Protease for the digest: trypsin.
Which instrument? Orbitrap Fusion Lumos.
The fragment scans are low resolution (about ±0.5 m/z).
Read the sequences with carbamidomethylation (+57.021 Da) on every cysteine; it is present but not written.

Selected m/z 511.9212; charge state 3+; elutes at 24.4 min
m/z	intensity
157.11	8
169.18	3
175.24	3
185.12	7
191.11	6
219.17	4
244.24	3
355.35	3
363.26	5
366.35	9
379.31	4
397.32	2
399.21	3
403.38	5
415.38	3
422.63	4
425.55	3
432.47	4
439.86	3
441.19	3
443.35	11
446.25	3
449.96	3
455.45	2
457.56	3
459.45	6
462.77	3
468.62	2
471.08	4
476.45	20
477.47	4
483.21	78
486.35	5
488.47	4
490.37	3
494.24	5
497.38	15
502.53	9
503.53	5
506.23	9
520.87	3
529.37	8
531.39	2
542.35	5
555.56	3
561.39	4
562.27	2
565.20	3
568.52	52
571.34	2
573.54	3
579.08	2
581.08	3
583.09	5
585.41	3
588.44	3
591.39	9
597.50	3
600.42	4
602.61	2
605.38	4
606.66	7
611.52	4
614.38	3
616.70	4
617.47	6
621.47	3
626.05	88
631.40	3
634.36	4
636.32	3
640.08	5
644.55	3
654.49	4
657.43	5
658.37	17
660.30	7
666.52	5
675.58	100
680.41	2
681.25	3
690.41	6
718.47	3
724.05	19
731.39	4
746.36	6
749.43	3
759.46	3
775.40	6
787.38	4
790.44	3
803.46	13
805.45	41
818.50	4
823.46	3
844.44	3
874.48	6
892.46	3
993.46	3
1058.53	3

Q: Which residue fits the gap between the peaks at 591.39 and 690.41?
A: Observed difference: 99.02. Matching residue: valine (V). Residue mass: 99.07.

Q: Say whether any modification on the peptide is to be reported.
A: Nope.

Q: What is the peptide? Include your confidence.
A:
1. SPVDSRSDVDLSTR (confidence 99%)

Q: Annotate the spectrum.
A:
  175.24 y1
  363.26 y3
  476.45 y4
  591.39 y5
  690.41 y6
  805.45 y7
  892.46 y8
  568.52 y10++
  626.05 y11++
  675.58 y12++
  724.05 y13++
  483.21 y13+++
  185.12 b2
  399.21 b4
  486.35 b5
  844.44 b8
  1058.53 b10
  157.11 a2 or y1-H2O
  506.23 precursor-H2O+++
  477.47 y4 13C